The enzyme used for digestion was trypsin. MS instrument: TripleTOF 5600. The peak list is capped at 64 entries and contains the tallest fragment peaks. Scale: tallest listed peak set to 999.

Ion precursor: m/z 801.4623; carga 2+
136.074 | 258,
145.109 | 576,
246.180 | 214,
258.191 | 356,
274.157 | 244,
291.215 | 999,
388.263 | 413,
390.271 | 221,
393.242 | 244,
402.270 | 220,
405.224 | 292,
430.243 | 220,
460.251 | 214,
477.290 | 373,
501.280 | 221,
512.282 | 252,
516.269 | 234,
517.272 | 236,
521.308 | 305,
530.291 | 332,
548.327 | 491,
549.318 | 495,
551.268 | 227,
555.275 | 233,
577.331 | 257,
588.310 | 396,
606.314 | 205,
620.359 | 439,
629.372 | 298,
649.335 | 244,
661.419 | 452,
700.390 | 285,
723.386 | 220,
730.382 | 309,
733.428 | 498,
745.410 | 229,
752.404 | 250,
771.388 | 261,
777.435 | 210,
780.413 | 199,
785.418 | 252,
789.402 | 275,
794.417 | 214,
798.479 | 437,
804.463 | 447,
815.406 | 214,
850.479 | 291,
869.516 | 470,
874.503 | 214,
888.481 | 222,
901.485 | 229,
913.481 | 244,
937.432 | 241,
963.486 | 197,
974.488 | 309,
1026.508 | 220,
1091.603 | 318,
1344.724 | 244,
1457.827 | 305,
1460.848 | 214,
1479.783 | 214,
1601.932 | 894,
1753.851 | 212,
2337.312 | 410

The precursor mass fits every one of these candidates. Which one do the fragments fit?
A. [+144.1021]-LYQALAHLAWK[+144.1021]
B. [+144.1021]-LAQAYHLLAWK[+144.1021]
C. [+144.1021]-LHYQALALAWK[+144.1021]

Choice A ([+144.1021]-LYQALAHLAWK[+144.1021]).

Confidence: 99%
Labelled peaks:
y1 291.215
y2 477.290
y3 548.327
y4 661.419
y5 798.479
y6 869.516
b1 258.191
b3 549.318
b4 620.359
b5 733.428
b6 804.463
imm(Y) 136.074
intact tag 145.109